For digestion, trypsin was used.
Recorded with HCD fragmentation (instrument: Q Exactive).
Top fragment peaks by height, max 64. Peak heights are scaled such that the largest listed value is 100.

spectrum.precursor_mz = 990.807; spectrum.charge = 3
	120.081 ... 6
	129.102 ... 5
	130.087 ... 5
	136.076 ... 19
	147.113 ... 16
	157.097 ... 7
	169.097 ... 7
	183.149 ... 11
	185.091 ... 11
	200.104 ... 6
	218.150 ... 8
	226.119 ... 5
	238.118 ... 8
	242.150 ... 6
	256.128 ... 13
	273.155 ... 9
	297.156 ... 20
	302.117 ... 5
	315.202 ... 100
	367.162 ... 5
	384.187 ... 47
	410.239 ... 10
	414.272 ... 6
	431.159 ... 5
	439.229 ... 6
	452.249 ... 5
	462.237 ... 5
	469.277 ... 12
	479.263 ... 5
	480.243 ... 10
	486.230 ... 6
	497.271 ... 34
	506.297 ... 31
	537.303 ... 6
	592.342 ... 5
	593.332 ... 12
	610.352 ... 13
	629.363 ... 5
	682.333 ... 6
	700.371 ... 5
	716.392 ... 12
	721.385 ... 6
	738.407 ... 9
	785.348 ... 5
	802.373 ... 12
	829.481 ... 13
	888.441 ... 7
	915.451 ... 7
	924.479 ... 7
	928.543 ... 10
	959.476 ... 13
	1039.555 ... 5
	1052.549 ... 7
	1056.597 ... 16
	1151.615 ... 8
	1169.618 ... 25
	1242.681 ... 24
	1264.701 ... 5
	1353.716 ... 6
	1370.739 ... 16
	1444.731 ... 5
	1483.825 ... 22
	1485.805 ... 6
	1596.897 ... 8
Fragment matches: y_1 +K = 147.113, y_4 +YQV = 537.303, y_5 +Y = 700.371, y_7 +ST = 888.441, y_8 +A = 959.476, y_8++ = 480.243, y_10 +PI = 1169.618, y_13 +SST = 1444.731, b_7 = 802.373, b_8 +I = 915.451, y_1-H2O = 129.102, y_1-NH3 = 130.087, y_10-H2O = 1151.615, b_7-NH3 = 785.348, F immonium = 120.081, Y immonium = 136.076
Peptide call: FTDPQNVIEM(ox)ATYSSTPIASTYYQVK
Probability: 0.90
Other candidates: none close
Molecular formula: C133H200N30O45S; Intensity explained: 20%